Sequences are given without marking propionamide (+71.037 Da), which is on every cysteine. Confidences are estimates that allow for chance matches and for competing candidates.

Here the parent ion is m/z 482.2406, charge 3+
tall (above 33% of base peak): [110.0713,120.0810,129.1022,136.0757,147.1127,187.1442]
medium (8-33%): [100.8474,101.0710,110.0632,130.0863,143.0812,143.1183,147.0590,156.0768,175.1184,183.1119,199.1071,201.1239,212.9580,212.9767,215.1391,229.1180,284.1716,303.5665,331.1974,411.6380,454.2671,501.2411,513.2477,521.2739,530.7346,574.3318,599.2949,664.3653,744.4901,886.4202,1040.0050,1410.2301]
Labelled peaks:
y1 +K: 147.11
y2 +H: 284.17
y4 +WE: 599.29
y7 +GMV: 886.42
y8^2 +C: 530.73
b2 +TL: 215.14
y1-18: 129.10
y1-17: 130.09
a2: 187.14
imm. H: 110.07
Sequence: TLGLCGMVWEHK - 99%
Modifications: only the fixed ones | Elemental formula: C64H101N17O17S2 | Precursor error: -0.2 ppm | Share of listed intensity explained: 40% | Source protein: Complement factor B (CFB, P81187) | Species: Bos taurus | Measured neutral mass: 1443.700 Da | Order taken from the database: T1-L2, G3-L4, G6-V8, W9-E10

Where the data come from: Organism of origin: Bos taurus. Experimental condition: strain: German Holstein; material: kidney cortex and medulla; medium: total mixed ration, 15% crude protein. Cleavage enzyme: trypsin. Instrument used: Q Exactive HF.